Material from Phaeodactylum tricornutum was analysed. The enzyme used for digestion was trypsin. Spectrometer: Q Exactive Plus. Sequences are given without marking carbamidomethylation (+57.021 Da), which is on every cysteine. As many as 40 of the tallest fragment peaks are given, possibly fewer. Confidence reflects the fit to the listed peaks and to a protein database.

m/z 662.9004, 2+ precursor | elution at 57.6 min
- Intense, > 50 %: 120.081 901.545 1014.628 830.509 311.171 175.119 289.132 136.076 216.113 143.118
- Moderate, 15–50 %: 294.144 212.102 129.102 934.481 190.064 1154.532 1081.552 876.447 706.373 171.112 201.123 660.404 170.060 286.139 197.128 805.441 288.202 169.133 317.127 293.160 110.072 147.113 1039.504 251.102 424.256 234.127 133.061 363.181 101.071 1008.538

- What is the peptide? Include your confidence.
  1. NPVLAGLTIATVR (confidence 99%)

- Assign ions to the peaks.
  175.119 → y1
660.404 → y6
830.509 → y8
901.545 → y9
1014.628 → y10
212.102 → b2
311.171 → b3
424.256 → b4
293.160 → b3-H2O
294.144 → b3-NH3

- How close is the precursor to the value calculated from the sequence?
  theoretical_mz=662.9010; error=-0.9 ppm.

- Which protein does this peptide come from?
  Uncharacterized protein (PTTT1_LOCUS26504, A0A8J9X349), residues 137 to 149.